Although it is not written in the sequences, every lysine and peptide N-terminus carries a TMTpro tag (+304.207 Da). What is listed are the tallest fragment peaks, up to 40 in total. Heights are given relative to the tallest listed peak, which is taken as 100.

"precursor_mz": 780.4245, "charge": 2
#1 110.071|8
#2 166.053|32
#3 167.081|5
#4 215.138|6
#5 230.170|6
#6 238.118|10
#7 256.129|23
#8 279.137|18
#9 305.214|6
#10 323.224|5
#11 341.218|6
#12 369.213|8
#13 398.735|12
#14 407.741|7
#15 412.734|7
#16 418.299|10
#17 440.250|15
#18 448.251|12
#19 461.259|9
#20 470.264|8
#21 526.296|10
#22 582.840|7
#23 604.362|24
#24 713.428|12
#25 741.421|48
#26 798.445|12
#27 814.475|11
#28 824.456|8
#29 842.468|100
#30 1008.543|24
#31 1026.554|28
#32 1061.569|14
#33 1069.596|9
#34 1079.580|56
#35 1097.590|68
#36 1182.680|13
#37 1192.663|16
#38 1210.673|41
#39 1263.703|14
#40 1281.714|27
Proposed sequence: IGEHTPSALAIM(+15.99), 0.99
Modifications: oxidation on M12; Formula: C62[13C]7H115N15[15N]2O21S; Calculated mass: 1558.8350 Da; Precursor mass error: -0.3 ppm; Intensity explained: 86%; Backbone bonds with an ion: 10 of 11; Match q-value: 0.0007
What each peak is:
ion	m/z
y1 +M(+15.99)	166.053
y2 +I	279.137
b1 +I	418.299
b3 +GE	604.362
b4 +H	741.421
b5 +T	842.468
b6(2+) +P	470.264
b7 +S	1026.554
b8 +A	1097.590
b9 +L	1210.673
b10 +A	1281.714
y2-64	215.138
b5-18	824.456
b6-18(2+)	461.259
b7-18	1008.543
b8-18	1079.580
b9-18	1192.663
b10-18	1263.703
a4	713.428
a5	814.475
a8	1069.596
a9	1182.680
int PSA-18	238.118
int PSA	256.129
int PSAL	369.213
int PSALA	440.250
Imm-H	110.071
whole tag	305.214

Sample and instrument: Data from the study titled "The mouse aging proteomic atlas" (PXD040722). Material from Mus musculus was analysed. The sample: strain: C57BL/6J; genotype: wild type; mixed in run: ages 6, 15, 24 and 30 months. Enzyme: trypsin. Data were collected on Orbitrap Fusion Lumos.